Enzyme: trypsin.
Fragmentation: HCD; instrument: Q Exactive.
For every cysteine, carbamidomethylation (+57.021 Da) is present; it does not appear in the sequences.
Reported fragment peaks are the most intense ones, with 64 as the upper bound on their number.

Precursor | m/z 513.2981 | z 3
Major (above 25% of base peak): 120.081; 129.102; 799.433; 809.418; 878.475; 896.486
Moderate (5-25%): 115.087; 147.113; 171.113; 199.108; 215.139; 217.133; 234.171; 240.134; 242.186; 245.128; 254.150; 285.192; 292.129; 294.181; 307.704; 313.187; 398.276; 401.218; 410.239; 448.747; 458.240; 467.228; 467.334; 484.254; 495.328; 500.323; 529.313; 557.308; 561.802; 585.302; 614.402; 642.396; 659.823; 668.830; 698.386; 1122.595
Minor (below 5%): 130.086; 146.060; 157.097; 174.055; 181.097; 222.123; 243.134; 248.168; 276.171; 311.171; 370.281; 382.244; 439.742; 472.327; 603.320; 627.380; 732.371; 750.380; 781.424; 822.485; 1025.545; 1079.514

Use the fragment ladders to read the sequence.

The precursor at m/z 513.2981 with charge 3+ has a neutral mass of 1536.872 Da.

y ions read from the C-terminal end; the starting point is water plus a proton (19.018):
y1 147.113: +128.095 = K
y2 294.181: +147.068 = F
y3 484.254: +190.073 = W(+3.99)
y4 585.302: +101.048 = T
y5 698.386: +113.084 = L/I
y6 799.433: +101.047 = T
y7 896.486: +97.053 = P
Last y ion to whole peptide (MH+): 641.39 = an open gap

b ladder as read from the N-terminus, with a proton (1.007) as the base:
b2 242.186: +241.179 = maybe K + L/I; order not shown
b 398.276: +156.090 = maybe R, or G + V; order not shown
b 495.328: +97.052 = P
b 642.396: +147.068 = F

Combined: {241.179}{156.090}PFPTLTW[Trp->Kynurenin]FK. These steps give only the mass of each gap. Read L as L or I.

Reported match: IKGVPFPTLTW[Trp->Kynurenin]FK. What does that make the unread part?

241.179 = IK (calculated 241.179)
156.090 = GV (calculated 156.090)
The peptide's calculated mass is 1536.870 Da.

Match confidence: fairly high
Fragment ions: 147.11: y1 | 294.18: y2 | 484.25: y3 | 585.30: y4 | 698.39: y5 | 799.43: y6 | 896.49: y7 | 448.75: y7++ | 242.19: b2 | 398.28: b4 | 495.33: b5 | 248.17: b5++ | 642.40: b6 | 129.10: y1-H2O | 130.09: y1-NH3 | 276.17: y2-H2O | 467.23: y3-NH3 | 781.42: y6-H2O | 878.48: y7-H2O | 439.74: y7-H2O++ | 1025.55: y8-H2O | 1122.60: y9-H2O | 561.80: y9-H2O++ | 313.19: b6-NH3++ | 822.49: b8-H2O | 370.28: a4 | 467.33: a5 | 614.40: a6 | 157.10: int. GV | 171.11: int. PT-CO | 181.10: int. PT-H2O | 199.11: int. PT | 215.14: int. TL | 217.13: int. PF-CO | 245.13: int. PF | 254.15: int. GVP | 285.19: int. KGV | 292.13: int. TW[Trp->Kynurenin] | 382.24: int. KGVP | 401.22: int. GVPF | 750.38: int. PTLTW[Trp->Kynurenin]F | 120.08: imm(F)